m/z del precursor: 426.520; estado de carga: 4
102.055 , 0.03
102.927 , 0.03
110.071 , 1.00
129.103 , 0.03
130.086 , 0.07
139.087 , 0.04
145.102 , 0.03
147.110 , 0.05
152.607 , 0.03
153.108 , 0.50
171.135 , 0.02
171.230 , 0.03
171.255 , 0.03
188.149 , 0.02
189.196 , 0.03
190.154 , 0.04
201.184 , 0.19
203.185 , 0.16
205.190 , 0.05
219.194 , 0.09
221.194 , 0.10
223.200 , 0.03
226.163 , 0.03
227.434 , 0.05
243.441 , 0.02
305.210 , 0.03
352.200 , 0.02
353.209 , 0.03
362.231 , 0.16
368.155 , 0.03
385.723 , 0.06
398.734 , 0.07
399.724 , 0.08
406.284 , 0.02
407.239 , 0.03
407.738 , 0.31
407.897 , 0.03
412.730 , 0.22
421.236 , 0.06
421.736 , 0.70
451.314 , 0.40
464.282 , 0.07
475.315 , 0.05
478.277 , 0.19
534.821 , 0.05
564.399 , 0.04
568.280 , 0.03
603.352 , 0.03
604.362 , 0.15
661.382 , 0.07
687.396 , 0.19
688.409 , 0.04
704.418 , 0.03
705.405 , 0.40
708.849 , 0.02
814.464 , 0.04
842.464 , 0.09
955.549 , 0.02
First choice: [iTRAQ8plex]-GLETHLIALK[iTRAQ8plex]
Reliability: 99%
Also possible: nothing close
Modifications: an iTRAQ 8-plex tag on the N-terminus and an iTRAQ 8-plex tag on K10 | Formula: C64[13C]14H135N19[15N]2O20 | Intensity explained: 59% | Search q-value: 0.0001 | Neutral mass: 1702.051 Da | Residues whose order the peaks leave open: none
Peak labels: Imm-E (102.06); Imm-H (110.07); y_1(2+) (226.16); cleaved tag (305.21); b_1 (362.23); int ETH (368.16); b_5-H2O(2+) (412.73); b_5(2+) (421.74); y_1 (451.31); b_2 (475.32); b_6(2+) (478.28); b_7(2+) (534.82); y_2 (564.40); b_3 (604.36); b_4-H2O (687.40); b_4 (705.41); a_5 (814.46); b_5 (842.46); b_6 (955.55)

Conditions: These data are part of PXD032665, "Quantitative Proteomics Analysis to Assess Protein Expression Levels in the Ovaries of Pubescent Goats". The sample originates from Capra hircus. Recorded for this sample: strain: Anhui white goat; material: ovary; itraq mix: prepubertal and pubertal ovaries. Digestion of the proteins employed trypsin. Acquisition instrument: Q Exactive HF.